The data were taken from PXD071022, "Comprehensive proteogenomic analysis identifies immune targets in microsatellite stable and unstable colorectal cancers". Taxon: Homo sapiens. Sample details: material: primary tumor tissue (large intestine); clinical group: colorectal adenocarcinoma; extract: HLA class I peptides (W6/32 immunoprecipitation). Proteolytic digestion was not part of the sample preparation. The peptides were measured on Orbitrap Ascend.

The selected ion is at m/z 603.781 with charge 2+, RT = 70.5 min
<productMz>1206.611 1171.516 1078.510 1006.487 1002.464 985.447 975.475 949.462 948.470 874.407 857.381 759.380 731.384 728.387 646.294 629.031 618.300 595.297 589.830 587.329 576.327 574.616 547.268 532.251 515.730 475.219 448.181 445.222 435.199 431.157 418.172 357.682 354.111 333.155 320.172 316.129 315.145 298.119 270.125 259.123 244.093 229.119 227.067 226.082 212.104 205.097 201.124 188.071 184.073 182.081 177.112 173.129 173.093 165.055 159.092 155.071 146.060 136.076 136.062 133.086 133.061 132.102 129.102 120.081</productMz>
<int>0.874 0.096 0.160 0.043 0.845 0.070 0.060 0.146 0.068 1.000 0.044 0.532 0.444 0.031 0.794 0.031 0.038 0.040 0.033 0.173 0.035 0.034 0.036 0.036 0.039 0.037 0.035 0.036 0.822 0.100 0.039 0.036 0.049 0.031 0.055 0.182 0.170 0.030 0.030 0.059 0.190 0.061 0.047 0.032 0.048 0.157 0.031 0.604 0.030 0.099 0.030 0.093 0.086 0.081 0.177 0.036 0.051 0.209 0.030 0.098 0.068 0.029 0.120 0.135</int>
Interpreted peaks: 136.076 = imm(Y), 159.092 = imm(W), 201.124 = internal-ID-CO, 205.097 = y1, 212.104 = internal-PN, 229.119 = internal-ID, 244.093 = internal-DQ, 315.145 = y2-H2O, 316.129 = y2-NH3, 320.172 = b2, 333.155 = y2, 418.172 = b3-NH3, 431.157 = y3-NH3, 435.199 = b3, 448.181 = y3, 532.251 = b4, 618.300 = a5, 646.294 = b5, 731.384 = a6, 759.380 = b6, 857.381 = b7-NH3, 874.407 = b7, 1002.464 = b8
Proposed peptide: RYDPNIDQW, probability 99%
Monoisotopic mass: 1205.5465 Da
Intensity explained: 61%
Bonds covered: 7 of 8
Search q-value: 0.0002
Residues whose order the peaks leave open: R1-Y2